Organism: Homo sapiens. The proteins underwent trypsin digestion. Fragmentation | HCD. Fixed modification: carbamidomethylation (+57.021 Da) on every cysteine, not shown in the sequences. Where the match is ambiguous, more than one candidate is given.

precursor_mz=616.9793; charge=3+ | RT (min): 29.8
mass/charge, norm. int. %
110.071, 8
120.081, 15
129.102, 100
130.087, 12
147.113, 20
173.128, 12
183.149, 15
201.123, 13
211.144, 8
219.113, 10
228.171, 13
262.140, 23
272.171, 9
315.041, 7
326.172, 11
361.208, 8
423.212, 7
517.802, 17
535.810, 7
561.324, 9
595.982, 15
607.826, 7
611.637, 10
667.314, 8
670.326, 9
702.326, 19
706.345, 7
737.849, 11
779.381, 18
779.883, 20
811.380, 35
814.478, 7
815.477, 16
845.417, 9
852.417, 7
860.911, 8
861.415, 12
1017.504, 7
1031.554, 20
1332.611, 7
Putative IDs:
- KVFAAGEETAHM[Oxidation]SLVDK [99%]
Modifications: oxidation on M12 | Explained intensity: 66% | From protein: Replication factor C subunit 1 (RFC1, P35251) | Observed mass: 1847.916 Da
Annotation: 110.071 imm H; 120.081 imm F; 129.102 y1-H2O; 130.087 y1-NH3; 147.113 y1; 211.144 b2-NH3; 228.171 b2; 262.140 y2; 361.208 y3; 423.212 y7++; 561.324 y5; 670.326 y13-CH4SO++; 702.326 y13++; 737.849 y14++; 779.381 y15-CH4SO++; 779.883 y15-CH4SO++ isotope; 811.380 y15++; 845.417 y7; 860.911 y16++; 861.415 y16++ isotope; 1017.504 y9; 1332.611 y12